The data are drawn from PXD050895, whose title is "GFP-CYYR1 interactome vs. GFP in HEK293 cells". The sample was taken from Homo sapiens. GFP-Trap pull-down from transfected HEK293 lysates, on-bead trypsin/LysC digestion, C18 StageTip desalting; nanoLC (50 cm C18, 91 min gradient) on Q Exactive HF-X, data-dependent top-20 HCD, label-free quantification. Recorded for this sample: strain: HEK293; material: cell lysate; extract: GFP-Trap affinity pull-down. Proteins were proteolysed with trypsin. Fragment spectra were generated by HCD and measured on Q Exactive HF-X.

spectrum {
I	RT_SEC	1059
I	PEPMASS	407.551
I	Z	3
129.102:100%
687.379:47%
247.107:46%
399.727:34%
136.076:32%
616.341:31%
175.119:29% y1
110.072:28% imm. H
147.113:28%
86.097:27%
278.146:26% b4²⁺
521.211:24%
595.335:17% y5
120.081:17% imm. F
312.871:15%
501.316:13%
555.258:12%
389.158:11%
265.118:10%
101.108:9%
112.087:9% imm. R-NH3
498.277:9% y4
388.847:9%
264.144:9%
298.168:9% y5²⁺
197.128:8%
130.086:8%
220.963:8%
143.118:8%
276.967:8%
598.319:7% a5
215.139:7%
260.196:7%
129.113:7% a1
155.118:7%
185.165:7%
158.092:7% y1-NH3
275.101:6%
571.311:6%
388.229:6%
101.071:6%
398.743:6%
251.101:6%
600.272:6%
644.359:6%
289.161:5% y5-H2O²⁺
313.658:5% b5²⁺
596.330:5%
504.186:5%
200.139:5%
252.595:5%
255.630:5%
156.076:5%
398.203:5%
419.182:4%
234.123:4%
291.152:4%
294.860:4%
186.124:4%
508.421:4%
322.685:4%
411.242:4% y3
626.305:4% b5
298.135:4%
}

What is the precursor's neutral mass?
Neutral mass: 1219.631 Da; formula: (m/z − 1.00728) × 3.

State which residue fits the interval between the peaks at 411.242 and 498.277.
Delta = 87.035; match: serine (S) (residue mass 87.032).

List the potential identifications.
RHFNAPSHVR
Chance of being right: 0.99

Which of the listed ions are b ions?
b4 and b5.

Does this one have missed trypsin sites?
1 missed, following R1.

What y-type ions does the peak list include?
y1, y3, y4 and y5.

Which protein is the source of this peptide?
Ribosomal protein uL24-like (RPL26L1, Q9UNX3), residues 17 to 26.